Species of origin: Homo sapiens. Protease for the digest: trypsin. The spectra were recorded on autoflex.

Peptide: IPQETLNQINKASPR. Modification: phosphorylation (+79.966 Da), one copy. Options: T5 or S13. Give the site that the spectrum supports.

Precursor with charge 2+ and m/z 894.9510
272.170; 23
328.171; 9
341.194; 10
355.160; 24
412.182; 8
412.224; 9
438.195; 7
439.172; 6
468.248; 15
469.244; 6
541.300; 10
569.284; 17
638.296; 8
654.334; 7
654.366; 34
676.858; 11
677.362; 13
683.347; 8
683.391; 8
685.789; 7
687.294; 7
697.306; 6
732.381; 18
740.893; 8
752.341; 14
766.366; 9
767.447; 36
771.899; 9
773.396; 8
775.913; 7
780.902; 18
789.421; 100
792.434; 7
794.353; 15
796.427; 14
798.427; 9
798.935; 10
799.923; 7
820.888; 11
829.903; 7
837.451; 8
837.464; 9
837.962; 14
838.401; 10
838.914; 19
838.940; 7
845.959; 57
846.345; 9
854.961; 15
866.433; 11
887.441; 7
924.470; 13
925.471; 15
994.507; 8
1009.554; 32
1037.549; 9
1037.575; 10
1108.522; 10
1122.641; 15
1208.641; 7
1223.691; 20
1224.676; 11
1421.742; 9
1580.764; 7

It sits on S13: IPQETLNQINKAS[Phospho]PR. S13 accounts for b5 at 569.284, y6 at 752.341 and b7 at 796.427, which T5 cannot do.

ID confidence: near certain
Peaks accounted for: y2 = 272.170; y3-H3PO4 = 341.194; int(PQE) = 355.160; y4-H3PO4 = 412.224; y3 = 439.172; b4 = 468.248; b5 = 569.284; y5 = 638.296; y6-H3PO4 = 654.366; y12-H3PO4^2 = 676.858; y12-H3PO4^2 M+1 = 677.362; y13-H3PO4^2 = 740.893; y6 = 752.341; y7-H3PO4 = 767.447; y14-H3PO4^2 = 789.421; b7 = 796.427; y14-NH3^2 = 829.903; y14^2 = 838.401; precursor-H3PO4^2 = 845.959; b8 = 924.470; b8 M+1 = 925.471; y9-H3PO4 = 1009.554; b9 = 1037.575; y10-H3PO4 = 1122.641; y11-H3PO4 = 1223.691